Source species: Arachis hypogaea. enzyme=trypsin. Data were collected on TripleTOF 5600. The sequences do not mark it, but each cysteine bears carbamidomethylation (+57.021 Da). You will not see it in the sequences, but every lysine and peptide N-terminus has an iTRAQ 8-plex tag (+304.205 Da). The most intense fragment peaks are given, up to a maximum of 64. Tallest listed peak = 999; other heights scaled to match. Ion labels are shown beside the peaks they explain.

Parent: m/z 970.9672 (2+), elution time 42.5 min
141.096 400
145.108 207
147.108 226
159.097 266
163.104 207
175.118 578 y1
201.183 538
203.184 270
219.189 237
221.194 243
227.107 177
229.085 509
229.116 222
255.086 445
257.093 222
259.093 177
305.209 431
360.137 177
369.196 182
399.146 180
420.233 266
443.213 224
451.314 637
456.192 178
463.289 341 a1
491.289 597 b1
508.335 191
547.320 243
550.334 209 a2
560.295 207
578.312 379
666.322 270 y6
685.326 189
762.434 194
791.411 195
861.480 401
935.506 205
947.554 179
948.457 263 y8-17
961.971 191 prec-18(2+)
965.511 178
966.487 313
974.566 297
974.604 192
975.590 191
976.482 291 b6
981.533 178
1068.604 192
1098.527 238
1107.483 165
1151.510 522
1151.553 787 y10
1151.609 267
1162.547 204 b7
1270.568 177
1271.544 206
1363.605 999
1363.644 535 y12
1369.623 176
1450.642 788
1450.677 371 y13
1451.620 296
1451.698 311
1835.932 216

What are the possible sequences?
WSPDGEWIAFASDR [near certain]